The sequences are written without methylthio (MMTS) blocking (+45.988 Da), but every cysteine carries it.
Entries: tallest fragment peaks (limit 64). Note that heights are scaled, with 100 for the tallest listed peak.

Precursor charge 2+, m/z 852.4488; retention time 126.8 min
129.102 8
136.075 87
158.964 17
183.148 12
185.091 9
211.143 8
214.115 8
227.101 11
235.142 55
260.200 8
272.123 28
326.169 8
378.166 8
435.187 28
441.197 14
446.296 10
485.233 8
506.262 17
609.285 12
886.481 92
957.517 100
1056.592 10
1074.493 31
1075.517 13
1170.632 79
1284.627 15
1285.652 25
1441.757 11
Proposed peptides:
1. YVDGVNVAPEVDSVLK: 0.99
Modified residues: none
Formula: C76H122N18O26
Calculated mass: 1702.8778 Da
Matched intensity: 76%
Backbone bonds with an ion: 9 of 15
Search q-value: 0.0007
Measured neutral mass: 1702.883 Da
Specificity: one end was not made by the enzyme
Fragment assignments:
mz,ion
260.20,y2
446.30,y4
886.48,y8
957.52,y9
1056.59,y10
1170.63,y11
1441.76,y14
378.17,b3
435.19,b4
129.10,y1-H2O
235.14,a2
227.10,internal PE
272.12,internal VDG
326.17,internal PEV
441.20,internal PEVD
136.08,imm Y

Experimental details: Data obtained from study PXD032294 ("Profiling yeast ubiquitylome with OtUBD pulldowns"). The biological material was derived from Saccharomyces cerevisiae. Conditions of this sample: material: whole cell lysate, affinity pulldown eluate; medium: YPD; time: mid-exponential phase. The proteins underwent trypsin digestion. The instrument was Q Exactive.